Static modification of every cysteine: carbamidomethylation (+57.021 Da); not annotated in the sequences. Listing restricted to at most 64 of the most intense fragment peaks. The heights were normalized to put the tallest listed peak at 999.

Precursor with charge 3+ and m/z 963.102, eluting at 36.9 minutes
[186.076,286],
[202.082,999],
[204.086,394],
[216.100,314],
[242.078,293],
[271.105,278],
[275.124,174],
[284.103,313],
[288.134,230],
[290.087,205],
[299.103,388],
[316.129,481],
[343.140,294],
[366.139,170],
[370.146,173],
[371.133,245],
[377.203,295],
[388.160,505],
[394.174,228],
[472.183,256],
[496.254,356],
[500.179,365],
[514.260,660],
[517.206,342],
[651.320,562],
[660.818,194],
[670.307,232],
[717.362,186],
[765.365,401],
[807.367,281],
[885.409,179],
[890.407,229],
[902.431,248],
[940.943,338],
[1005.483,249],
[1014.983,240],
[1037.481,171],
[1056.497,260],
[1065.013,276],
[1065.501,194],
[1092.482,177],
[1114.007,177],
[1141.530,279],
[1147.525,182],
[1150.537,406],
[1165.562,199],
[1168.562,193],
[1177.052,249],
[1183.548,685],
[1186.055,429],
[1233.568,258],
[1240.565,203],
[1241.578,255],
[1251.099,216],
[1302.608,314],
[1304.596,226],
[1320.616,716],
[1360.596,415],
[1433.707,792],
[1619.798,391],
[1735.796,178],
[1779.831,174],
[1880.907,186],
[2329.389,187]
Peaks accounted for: 377.20 y3 +TEK, 514.26 y4 +H, 651.32 y5 +H, 765.37 y6 +N, 902.43 y7 +H, 1183.55 y10 +E(-h2o)GL, 1320.62 y11 +H, 660.82 y11(2+), 1433.71 y12 +L, 717.36 y12(2+), 1619.80 y14 +SV, 1779.83 y15 +C, 890.41 y15(2+), 1880.91 y16 +T, 940.94 y16(2+), 1065.01 y18(2+) +TF, 1150.54 y20(2+) +GN, 1186.06 y21(2+) +A, 202.08 b2 +SN, 388.16 b3 +W, 517.21 b4 +E, 496.25 y4-H2O, 885.41 y7-NH3, 1165.56 y10-H2O, 1302.61 y11-H2O, 1005.48 y17-H2O(2+), 1056.50 y18-NH3(2+), 1141.53 y20-H2O(2+), 1177.05 y21-H2O(2+), 1241.58 y22-H2O(2+), 370.15 b3-H2O, 371.13 b3-NH3, 500.18 b4-NH3, 216.10 internal NT, 275.12 internal HH, 288.13 internal WE-CO, 316.13 internal WE
Leading candidate: SNWEAGNTFTCSVLHE(-h2o)GLHNHHTEK
Match probability: 0.85
Also possible: n/a
Mods: dehydration on E16; Matched intensity: 67%; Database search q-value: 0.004; Neutral mass: 2886.284 Da

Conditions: The peptides result from digestion with trypsin. The spectra come from Q Exactive, and fragmentation was by HCD.